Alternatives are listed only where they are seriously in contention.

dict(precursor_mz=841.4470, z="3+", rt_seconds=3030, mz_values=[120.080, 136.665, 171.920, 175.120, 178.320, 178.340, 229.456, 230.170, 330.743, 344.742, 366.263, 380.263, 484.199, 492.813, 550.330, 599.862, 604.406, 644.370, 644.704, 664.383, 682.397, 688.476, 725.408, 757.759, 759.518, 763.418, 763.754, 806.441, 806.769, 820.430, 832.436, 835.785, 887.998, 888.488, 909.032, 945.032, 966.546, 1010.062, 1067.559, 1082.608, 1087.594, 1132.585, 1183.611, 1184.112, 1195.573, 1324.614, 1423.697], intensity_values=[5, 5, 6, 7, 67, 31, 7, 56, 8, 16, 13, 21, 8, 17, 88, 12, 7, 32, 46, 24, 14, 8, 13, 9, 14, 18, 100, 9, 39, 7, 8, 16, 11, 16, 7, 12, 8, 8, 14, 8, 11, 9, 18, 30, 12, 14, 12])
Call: (+229.16)-TK(+229.16)APQDVEMK(+229.16)DLEDES
ID confidence: fairly high, 90%
Could also be: none
Modifications: a TMT 6/10/11-plex tag on the N-terminus, a TMT 6/10/11-plex tag on K2 and a TMT 6/10/11-plex tag on K10
Elemental formula: C99[13C]12H183N22[15N]3O38S
Calculated monoisotopic mass: 2521.3190 Da
Intensity explained: 34%
Backbone bonds with an ion: 6 of 15
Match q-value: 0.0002
Organism: Homo sapiens
Residues whose order the peaks leave open: T1-K2, P4-Q5, M9-S16
Peak identities: 1195.573 -> y8, 1324.614 -> y9, 1423.697 -> y10, 688.476 -> b2, 344.742 -> b2(2+), 759.518 -> b3, 380.263 -> b3(2+), 492.813 -> b5(2+), 550.330 -> b6(2+), 599.862 -> b7(2+), 664.383 -> b8(2+), 1082.608 -> b6-17, 835.785 -> parent-17(3+), 230.170 -> whole tag

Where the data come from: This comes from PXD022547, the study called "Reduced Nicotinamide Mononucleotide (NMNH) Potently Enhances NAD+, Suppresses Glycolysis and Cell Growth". Biological source: Homo sapiens. The study tests whether reduced nicotinamide mononucleotide (NMNH) raises NAD+ and NADH more strongly than NMN and how it affects glycolysis, the TCA cycle and cell growth. Proteomics of human cultured cells treated with NMNH or control used TMT sixplex labelling, so each run holds a mix of conditions, apparently split into HPLC fractions. Recorded for this sample: material: cultured cells. The protein sample was treated with trypsin for digestion. The measurements used Orbitrap Fusion Lumos as the mass spectrometer and HCD for fragmentation.